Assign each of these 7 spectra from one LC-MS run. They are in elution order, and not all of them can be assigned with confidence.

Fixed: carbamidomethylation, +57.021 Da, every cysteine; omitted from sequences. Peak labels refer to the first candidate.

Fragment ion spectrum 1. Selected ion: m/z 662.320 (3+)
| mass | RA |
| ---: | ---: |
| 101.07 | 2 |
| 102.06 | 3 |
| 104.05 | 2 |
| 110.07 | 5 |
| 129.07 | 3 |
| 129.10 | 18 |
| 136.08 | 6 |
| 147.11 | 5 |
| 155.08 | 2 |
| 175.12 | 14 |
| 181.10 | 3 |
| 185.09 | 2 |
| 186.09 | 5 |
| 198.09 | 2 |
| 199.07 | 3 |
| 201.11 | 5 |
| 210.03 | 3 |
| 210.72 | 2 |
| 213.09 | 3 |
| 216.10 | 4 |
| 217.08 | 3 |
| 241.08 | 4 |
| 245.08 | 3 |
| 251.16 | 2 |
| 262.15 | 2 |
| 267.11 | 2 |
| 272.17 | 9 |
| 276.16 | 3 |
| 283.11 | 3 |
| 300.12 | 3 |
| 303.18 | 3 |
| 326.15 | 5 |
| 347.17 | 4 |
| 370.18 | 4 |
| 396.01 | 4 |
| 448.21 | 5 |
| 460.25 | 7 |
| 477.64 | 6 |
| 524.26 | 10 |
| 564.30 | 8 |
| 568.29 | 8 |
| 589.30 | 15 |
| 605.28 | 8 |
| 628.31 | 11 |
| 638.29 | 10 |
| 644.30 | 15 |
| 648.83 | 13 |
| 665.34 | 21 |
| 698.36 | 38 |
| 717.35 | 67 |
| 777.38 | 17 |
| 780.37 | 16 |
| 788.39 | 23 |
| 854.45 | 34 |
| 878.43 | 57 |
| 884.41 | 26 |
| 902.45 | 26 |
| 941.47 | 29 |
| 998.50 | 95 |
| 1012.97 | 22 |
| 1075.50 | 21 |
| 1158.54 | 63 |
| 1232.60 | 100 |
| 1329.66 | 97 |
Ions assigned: 175.12 y1 | 272.17 y2 | 698.36 y7 | 854.45 y9 | 941.47 y10 | 998.50 y11 | 568.29 y12(2+) | 1232.60 y13 | 1329.66 y14 | 665.34 y14(2+) | 878.43 y19(2+) | 326.15 b3 | 201.11 a2 | 155.08 int(PG) | 185.09 int(SP) | 186.09 int(GQ) | 198.09 int(NT-H2O) | 216.10 int(NT) | 101.07 immonium Q | 104.05 immonium M | 110.07 immonium H
Top candidate: MPPGGNTPPHGSGVGPGQSPR at M+1, probability 0.98
Molecular formula: C83H130N28O27S
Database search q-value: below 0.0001
Neutral mass: 1983.938 Da (M+1 peak)
Residues whose order the peaks leave open: M1-P2, G4-T7, G13-V14, G15-S19

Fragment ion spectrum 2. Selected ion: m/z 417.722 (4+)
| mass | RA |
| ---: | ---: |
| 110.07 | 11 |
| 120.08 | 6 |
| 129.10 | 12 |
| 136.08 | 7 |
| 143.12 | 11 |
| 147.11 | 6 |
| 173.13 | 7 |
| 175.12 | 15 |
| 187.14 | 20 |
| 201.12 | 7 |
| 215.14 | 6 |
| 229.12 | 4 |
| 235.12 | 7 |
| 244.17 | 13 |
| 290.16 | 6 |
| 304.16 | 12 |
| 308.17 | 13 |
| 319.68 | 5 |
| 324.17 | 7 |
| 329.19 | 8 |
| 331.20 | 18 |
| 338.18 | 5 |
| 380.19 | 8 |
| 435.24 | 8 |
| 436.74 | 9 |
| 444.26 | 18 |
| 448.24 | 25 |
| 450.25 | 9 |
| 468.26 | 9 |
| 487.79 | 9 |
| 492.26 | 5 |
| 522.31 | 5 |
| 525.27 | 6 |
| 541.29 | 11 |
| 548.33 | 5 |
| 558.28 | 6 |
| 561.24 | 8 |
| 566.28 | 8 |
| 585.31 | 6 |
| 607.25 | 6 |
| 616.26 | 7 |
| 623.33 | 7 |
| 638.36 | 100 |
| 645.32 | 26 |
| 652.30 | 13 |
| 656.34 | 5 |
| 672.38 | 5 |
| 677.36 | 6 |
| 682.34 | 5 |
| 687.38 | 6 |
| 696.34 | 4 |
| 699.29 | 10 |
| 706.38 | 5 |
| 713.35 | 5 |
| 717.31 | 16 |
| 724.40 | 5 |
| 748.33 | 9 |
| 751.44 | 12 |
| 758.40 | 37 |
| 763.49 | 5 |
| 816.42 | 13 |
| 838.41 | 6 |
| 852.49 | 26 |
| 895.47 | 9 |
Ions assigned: 147.11 y1 | 331.20 y3 | 468.26 y4 | 638.36 y6 | 319.68 y6(2+) | 751.44 y7 | 852.49 y8 | 677.36 y13(2+) | 616.26 b6 | 717.31 b7 | 129.10 y1-H2O | 450.25 y4-H2O | 699.29 b7-H2O | 308.17 int(GIH) | 435.24 int(IHPS) | 110.07 immonium H
Top candidate: DKAN(deam)GETVTIGIHPSK, probability 0.95
Molecular formula: C71H118N20O26
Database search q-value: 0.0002
Neutral mass: 1666.859 Da
Residues whose order the peaks leave open: D1-A3, N4-E6, G11-I12, P14-S15

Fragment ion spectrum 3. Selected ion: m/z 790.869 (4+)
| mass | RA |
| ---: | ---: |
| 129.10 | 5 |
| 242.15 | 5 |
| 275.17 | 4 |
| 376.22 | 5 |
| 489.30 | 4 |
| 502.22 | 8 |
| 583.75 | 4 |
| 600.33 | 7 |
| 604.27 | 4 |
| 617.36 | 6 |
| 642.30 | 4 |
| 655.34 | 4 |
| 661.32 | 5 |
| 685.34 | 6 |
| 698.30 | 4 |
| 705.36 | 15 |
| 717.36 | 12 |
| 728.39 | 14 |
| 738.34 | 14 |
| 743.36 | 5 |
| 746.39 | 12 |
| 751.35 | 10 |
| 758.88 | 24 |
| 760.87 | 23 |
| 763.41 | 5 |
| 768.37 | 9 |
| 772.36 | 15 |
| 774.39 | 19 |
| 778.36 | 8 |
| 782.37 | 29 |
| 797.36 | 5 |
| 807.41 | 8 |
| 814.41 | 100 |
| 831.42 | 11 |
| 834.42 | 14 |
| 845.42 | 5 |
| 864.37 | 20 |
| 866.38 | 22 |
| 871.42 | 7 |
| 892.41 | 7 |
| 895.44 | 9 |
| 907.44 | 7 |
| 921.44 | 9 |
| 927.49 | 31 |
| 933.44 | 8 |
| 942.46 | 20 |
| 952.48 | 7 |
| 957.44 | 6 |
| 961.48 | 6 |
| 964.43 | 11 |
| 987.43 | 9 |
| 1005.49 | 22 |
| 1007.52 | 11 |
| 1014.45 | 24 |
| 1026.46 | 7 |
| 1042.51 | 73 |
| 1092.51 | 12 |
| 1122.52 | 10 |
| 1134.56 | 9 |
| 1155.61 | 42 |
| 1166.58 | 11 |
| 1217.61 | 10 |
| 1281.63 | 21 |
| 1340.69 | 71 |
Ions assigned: 275.17 y3 | 376.22 y4 | 489.30 y5 | 617.36 y6 | 685.34 b6 | 1014.45 b18(2+) | 129.10 y1-H2O | 600.33 y6-NH3 | 728.39 y7-NH3
Top candidate: TAFDLHEEVEGDNRDIADSNDAQQLTAGK at M+1, probability 0.70; alternatively TAFDLHEEVEGDNRDIADSN(deam)DAQQLTAGK, probability 0.10; alternatively TAFDLHEEVEGDNRDIADSNDAQ(deam)QLTAGK, probability 0.05
Neutral mass: 3159.447 Da (M+1 peak)

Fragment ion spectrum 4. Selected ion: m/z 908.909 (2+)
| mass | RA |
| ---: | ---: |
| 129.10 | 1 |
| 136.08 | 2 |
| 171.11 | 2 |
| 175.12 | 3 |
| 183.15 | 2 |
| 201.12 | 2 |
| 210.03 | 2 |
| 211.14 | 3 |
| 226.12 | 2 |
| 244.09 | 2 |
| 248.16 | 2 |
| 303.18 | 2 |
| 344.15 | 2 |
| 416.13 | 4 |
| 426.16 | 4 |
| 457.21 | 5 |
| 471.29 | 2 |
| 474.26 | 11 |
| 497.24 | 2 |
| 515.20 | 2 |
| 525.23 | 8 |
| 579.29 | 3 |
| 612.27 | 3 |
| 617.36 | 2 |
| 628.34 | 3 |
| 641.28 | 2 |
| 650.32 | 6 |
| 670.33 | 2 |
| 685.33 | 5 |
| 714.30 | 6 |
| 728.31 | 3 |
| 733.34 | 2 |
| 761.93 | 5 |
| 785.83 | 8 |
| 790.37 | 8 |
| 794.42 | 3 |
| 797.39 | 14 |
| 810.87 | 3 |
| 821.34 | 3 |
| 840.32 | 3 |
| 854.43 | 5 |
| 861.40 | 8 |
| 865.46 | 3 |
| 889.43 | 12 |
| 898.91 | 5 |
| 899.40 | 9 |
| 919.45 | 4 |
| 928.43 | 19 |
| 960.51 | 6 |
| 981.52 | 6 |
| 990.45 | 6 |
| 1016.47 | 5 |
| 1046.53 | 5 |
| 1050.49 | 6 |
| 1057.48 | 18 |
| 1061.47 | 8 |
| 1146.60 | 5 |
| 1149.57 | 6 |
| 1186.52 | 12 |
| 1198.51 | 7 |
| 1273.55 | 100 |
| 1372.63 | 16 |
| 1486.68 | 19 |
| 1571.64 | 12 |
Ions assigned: 175.12 y1 | 303.18 y2 | 579.29 y4 | 650.32 y5 | 797.39 y6 | 928.43 y7 | 1057.48 y8 | 1186.52 y9 | 1273.55 y10 | 1372.63 y11 | 1486.68 y12 | 426.16 b4-NH3 | 525.23 b5-NH3 | 612.27 b6-NH3 | 898.91 precursor-H2O(2+) | 899.40 precursor-NH3(2+) | 244.09 int(EN)
Top candidate: QAENVSEEMFAFEQR at M+2, probability 0.95; alternatively Q(deam)AENVSEEMFAFEQR at M+1, probability 0.05
Molecular formula: C77H115N21O28S
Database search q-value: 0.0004
Neutral mass: 1815.803 Da (M+2 peak)
Residues whose order the peaks leave open: Q1-E3, F12-E13

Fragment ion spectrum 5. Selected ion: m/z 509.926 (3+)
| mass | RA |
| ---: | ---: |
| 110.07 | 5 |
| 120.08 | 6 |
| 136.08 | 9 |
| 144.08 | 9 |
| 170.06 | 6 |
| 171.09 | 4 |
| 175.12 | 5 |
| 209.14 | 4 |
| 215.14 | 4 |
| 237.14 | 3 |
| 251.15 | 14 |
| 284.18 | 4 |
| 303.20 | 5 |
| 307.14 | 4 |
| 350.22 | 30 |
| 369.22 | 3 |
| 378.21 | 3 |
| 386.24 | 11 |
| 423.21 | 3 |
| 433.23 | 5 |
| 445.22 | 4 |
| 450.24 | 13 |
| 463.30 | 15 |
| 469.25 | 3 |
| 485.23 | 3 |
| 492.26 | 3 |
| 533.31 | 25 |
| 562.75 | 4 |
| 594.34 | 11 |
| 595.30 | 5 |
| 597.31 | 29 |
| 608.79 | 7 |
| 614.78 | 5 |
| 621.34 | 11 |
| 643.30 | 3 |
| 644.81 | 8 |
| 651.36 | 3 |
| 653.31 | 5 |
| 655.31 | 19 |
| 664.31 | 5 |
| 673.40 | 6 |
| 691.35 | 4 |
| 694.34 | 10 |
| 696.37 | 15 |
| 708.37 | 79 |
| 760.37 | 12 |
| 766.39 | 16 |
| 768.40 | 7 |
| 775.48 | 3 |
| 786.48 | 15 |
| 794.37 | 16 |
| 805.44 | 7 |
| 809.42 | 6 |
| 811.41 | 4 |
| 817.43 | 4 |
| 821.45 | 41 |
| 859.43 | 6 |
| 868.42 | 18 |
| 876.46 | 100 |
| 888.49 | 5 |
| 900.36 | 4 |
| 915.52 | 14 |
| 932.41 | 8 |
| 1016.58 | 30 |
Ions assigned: 303.20 y3 | 450.24 y4 | 597.31 y5 | 760.37 y6 | 251.15 b2 | 350.22 b3 | 463.30 b4 | 651.36 b6 | 766.39 b7 | 386.24 y4-CH4SO | 533.31 y5-CH4SO | 811.41 y7-CH4SO | 868.42 y8-CH4SO | 110.07 immonium H | 120.08 immonium F | 136.08 immonium Y
Top candidate: LHVLMGDYFM(ox)GVK at M+2, probability 0.99
Molecular formula: C70H108N16O18S2
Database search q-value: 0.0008
Neutral mass: 1526.756 Da (M+2 peak)
Residues whose order the peaks leave open: L1-H2, M5-G6, G11-K13

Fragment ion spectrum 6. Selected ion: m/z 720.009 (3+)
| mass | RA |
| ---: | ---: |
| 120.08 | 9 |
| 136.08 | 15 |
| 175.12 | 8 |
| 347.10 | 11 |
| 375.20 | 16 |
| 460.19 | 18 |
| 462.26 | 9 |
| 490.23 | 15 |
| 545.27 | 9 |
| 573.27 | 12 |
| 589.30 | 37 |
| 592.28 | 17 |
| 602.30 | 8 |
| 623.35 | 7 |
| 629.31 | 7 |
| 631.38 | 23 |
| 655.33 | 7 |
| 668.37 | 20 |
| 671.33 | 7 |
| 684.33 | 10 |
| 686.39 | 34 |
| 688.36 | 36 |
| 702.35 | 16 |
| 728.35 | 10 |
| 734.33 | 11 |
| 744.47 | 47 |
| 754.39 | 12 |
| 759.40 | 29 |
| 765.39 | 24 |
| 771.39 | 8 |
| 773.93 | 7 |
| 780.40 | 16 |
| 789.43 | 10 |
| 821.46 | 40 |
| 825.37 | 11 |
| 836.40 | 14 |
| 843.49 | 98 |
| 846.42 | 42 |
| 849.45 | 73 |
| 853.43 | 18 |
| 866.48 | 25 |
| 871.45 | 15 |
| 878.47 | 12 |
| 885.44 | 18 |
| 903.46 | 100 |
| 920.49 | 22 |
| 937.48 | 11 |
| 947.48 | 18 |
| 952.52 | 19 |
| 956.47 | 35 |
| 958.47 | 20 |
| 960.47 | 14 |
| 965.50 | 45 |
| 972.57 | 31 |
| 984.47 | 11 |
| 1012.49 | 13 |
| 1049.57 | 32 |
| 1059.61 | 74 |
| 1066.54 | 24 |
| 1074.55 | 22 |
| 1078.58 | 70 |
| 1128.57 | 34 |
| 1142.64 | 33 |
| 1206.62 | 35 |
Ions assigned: 175.12 y1 | 375.20 y3 | 490.23 y4 | 589.30 y5 | 688.36 y6 | 759.40 y7 | 846.42 y8 | 903.46 y9 | 734.33 b6 | 671.33 y6-NH3 | 885.44 y9-H2O | 960.47 y17-H2O(2+) | 120.08 immonium F | 136.08 immonium Y
Top candidate: AFCQINLENYGSAVVDAER at M+2, probability 0.90; alternatively AFCQINLEN(deam)YGSAVVDAER at M+1, probability 0.05
Molecular formula: C92H142N26O32S
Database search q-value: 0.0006
Neutral mass: 2157.005 Da (M+2 peak)
Residues whose order the peaks leave open: A1-N6, L7-Y10, A17-E18

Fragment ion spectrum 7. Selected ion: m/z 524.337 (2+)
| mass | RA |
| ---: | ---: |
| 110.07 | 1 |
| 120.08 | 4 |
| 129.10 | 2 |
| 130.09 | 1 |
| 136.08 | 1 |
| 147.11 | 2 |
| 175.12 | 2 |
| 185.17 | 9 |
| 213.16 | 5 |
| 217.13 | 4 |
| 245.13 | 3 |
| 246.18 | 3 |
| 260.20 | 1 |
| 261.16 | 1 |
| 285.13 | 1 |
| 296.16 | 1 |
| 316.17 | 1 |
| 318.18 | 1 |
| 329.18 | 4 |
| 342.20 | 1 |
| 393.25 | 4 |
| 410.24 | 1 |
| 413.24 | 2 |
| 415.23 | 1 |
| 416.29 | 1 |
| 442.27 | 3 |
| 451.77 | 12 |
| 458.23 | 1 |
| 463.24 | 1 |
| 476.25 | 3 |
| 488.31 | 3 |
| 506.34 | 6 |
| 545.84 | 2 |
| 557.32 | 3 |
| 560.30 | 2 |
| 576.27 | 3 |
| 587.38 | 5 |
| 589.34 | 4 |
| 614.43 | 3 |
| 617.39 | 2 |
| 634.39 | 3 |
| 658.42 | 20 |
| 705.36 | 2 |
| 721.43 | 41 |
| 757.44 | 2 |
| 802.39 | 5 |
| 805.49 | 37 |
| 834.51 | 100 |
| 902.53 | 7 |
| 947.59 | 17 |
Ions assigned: 147.11 y1 | 246.18 y2 | 393.25 y3 | 506.34 y4 | 634.39 y5 | 721.43 y6 | 834.51 y7 | 947.59 y8 | 213.16 b2 | 129.10 y1-H2O | 130.09 y1-NH3 | 185.17 a2 | 261.16 int(LF) | 329.18 int(LSQ) | 442.27 int(LLSQ) | 476.25 int(SQLF) | 120.08 immonium F
Top candidate: VLLSQLFVK at M+1, probability 0.99
Molecular formula: C51H87N11O12
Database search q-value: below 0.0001
Neutral mass: 1046.659 Da (M+1 peak)
Residues whose order the peaks leave open: none

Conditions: The study covers Homo sapiens and Toxoplasma gondii RH. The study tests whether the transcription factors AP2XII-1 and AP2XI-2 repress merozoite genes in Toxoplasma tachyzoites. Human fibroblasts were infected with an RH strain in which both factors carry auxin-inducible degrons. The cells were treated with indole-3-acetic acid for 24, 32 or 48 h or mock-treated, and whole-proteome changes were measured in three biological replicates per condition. The proteins underwent trypsin digestion. MS instrument: Q Exactive HF.